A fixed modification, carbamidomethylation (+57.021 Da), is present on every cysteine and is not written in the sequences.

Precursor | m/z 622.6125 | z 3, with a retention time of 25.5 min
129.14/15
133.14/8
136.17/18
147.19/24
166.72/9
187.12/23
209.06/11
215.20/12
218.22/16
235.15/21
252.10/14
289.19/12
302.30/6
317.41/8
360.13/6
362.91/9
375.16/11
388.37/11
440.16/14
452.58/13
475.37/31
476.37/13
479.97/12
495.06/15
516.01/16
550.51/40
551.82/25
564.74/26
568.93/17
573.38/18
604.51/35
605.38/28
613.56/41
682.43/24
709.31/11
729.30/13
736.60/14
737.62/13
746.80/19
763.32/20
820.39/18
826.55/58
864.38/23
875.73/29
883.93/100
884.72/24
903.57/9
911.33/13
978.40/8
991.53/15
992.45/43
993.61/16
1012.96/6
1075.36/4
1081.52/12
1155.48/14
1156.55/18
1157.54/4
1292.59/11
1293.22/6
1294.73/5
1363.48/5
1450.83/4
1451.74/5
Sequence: VDCQAHYQTCQSAGIK (secure)
Mass error: -2.1 ppm
Share of listed intensity explained: 44%
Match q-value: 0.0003
Protein match: DnaJ homolog subfamily C member 10 (dnajc10, A4IG47)
Residues: 722-737
Taxon: Danio rerio
Neutral mass: 1864.816 Da
Fragment matches:
129.14/15 y1-H2O
133.14/8 ?
136.17/18 imm Y
147.19/24 y1
166.72/9 ?
187.12/23 a2
209.06/11 ?
215.20/12 b2
218.22/16 ?
235.15/21 ?
252.10/14 b4²⁺
289.19/12 ?
302.30/6 y6²⁺
317.41/8 ?
360.13/6 ?
362.91/9 ?
375.16/11 b3
388.37/11 y4
440.16/14 ?
452.58/13 ?
475.37/31 y5
476.37/13 y5 iso1
479.97/12 ?
495.06/15 ?
516.01/16 ?
550.51/40 ?
551.82/25 ?
564.74/26 ?
568.93/17 ?
573.38/18 ?
604.51/35 ?
605.38/28 ?
613.56/41 ?
682.43/24 y12²⁺
709.31/11 ?
729.30/13 ?
736.60/14 ?
737.62/13 ?
746.80/19 y13²⁺
763.32/20 y7
820.39/18 ?
826.55/58 y14²⁺
864.38/23 y8
875.73/29 ?
883.93/100 y15²⁺
884.72/24 ?
903.57/9 ?
911.33/13 ?
978.40/8 ?
991.53/15 ?
992.45/43 y9
993.61/16 y9 iso1
1012.96/6 ?
1075.36/4 ?
1081.52/12 ?
1155.48/14 y10
1156.55/18 ?
1157.54/4 ?
1292.59/11 y11
1293.22/6 ?
1294.73/5 ?
1363.48/5 ?
1450.83/4 ?
1451.74/5 ?

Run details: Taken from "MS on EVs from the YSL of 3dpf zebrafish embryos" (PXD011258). Material from Danio rerio was analysed. Sample details: material: extracellular vesicles. The proteins had been digested by trypsin. Run on LTQ Orbitrap, fragmented with HCD. MS2 resolution: low (0.5 m/z tolerance).